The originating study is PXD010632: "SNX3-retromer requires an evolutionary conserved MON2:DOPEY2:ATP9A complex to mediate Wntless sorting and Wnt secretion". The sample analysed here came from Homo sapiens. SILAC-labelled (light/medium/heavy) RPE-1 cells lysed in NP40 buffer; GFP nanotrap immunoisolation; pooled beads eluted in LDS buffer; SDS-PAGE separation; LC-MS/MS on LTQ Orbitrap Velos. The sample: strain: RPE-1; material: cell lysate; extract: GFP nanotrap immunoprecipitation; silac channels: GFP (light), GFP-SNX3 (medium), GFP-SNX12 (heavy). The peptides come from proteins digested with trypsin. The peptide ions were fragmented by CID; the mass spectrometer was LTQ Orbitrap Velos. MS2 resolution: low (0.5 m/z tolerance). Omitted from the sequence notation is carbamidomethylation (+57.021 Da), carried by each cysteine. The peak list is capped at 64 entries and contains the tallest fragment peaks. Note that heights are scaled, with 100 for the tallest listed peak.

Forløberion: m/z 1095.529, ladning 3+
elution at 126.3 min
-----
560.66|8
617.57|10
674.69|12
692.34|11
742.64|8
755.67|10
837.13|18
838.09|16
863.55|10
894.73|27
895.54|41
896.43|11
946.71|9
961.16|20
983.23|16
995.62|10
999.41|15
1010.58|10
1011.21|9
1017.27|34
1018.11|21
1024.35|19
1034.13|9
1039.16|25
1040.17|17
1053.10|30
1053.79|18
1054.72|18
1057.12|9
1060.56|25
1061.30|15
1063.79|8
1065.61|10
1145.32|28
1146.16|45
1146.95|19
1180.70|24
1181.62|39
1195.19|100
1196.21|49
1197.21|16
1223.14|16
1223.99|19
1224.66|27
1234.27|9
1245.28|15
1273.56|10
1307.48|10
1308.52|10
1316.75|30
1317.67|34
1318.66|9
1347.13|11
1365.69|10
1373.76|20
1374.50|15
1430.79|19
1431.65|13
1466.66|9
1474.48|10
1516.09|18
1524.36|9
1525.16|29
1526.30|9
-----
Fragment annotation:
995.62 y9
1180.70 y11 +AN
1365.69 y13 +NA
692.34 b6
617.57 b10^2+
1053.10 b17^2+
1195.19 b20^2+ +ANV
1223.99 b21^2+ +G
1316.75 b22^2+ +W
1373.76 b23^2+ +N
1430.79 b24^2+ +N
1474.48 b25^2+ +S
1017.27 b16^2+ or b26^3+
Best match: LR(+10)ISPDR(+10)VYINYYDMNAANVGWNNSTFA
Reliability: confident, 99%
PTMs: a heavy SILAC label on R2 and a heavy SILAC label on R7; Formula: C134[13C]12H214N32[15N]8O44S; Matched intensity: 27%; Backbone bonds with an ion: 11 of 27; From protein: Macrophage migration inhibitory factor (MIF, P14174); Protein's organism: Homo sapiens; Observed mass: 3283.565 Da